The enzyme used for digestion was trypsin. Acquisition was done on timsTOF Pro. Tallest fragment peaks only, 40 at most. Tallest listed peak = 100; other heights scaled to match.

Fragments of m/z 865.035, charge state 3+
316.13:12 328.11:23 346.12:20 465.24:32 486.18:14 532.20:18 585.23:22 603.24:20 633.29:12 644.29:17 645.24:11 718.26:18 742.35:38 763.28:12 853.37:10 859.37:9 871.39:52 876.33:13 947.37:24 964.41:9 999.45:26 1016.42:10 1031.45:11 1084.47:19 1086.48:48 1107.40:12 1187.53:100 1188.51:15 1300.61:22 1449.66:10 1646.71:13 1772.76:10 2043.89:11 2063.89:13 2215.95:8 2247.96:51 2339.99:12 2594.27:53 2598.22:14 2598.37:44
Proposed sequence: DTEWADSAAC(cam)WLTSQENYGGGFK 99%
Theoretical neutral mass: 2592.0863 Da | Bond coverage: 14 of 22 | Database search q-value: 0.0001 | Neutral mass: 2592.083 Da
Annotated peaks:
ion	m/z
int. EW	316.13
b3-H2O	328.11
b3	346.12
y5	465.24
b4	532.20
b5-H2O	585.23
b5	603.24
b6	718.26
y7	742.35
y8-H2O	853.37
y15++	859.37
y8	871.39
b8	876.33
b9	947.37
y9	999.45
y19++	1031.45
y10	1086.48
b10	1107.40
y11	1187.53
y12	1300.61
y14	1646.71
y19-H2O	2043.89
y20	2247.96